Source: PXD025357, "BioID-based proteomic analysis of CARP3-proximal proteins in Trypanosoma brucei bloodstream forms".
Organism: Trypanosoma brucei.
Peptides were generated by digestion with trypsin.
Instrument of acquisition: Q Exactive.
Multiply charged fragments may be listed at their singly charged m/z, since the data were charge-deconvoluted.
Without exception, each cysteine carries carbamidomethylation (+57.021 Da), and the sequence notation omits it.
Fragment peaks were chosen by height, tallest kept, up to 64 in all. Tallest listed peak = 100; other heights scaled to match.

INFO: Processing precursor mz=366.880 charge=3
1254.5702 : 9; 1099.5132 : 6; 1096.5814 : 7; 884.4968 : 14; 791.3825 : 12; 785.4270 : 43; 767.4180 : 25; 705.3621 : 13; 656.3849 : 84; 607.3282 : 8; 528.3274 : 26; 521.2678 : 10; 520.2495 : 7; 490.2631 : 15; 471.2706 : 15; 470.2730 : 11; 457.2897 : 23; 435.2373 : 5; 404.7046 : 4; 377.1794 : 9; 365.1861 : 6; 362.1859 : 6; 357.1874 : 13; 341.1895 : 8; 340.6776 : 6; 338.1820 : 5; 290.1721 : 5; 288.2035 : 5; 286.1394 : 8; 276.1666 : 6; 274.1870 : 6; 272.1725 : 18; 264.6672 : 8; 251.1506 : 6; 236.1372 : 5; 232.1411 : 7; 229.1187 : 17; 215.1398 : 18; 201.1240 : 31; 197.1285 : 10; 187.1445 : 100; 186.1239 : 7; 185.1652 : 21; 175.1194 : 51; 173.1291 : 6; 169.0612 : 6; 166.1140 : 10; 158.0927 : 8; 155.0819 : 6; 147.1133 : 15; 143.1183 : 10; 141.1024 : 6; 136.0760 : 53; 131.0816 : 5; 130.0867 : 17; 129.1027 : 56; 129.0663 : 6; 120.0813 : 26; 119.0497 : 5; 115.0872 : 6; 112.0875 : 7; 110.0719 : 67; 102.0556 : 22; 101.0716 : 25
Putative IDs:
1) TLVEGAAGKPR: 0.99
PTMs: none; Matched intensity: 43%; Bond coverage: 7 of 10; Source protein: Uncharacterized protein (Tb11.0340, Q4FKH4); Location: 164-174; Residues whose order the peaks leave open: T1-L2, G5-A6, G8-K9
Ions assigned:
102.06  imm E
112.09  imm R-17
158.09  y1-17
175.12  y1
187.14  a2
197.13  b2-18
215.14  b2
264.67  y5(2+)
272.17  y2
286.14  internal VEG
457.29  y4
528.33  y5
656.38  y7
767.42  y8-18
785.43  y8
884.50  y9